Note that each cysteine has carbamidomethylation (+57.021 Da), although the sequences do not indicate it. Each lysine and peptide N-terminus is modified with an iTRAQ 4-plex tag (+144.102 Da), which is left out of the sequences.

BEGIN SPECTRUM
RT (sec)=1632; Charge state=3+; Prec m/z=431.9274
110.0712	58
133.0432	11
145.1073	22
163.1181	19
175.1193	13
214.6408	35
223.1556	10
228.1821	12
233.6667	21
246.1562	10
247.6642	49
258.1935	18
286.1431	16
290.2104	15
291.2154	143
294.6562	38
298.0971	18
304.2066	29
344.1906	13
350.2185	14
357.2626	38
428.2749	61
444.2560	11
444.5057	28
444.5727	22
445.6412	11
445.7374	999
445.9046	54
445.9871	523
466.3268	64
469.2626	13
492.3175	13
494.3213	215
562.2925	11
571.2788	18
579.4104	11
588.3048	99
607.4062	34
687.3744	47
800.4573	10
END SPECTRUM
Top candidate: LVHIVCHK (99%)
PTMs: only the fixed ones
Formula: C53[13C]6H100N16[15N]2O12S
Theoretical neutral mass: 1292.7631 Da
Error: -2.1 ppm
Matched intensity: 37%
Bonds covered: 7 of 7
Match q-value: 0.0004
Source protein: DNA fragmentation factor subunit beta (DFFB, O76075)
Observed mass: 1292.760 Da
Order not shown by the fragments: none
Matched peaks:
110.07 → imm. H
133.04 → imm. C(cam)
145.11 → whole tag
214.64 → y2²⁺
247.66 → b3²⁺
258.19 → b1
286.14 → y3-NH3²⁺
291.22 → y1
294.66 → y3²⁺
304.21 → b4²⁺
344.19 → y4²⁺
350.22 → int VHI
357.26 → b2
428.27 → y2
466.33 → a3
469.26 → y6²⁺
494.32 → b3
571.28 → y3-NH3
579.41 → a4
588.30 → y3
607.41 → b4
687.37 → y4
800.46 → y5

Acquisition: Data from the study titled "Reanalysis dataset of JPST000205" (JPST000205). The origin of the sample is Homo sapiens. Cleavage enzyme: trypsin. Instrument used: LTQ Orbitrap Velos.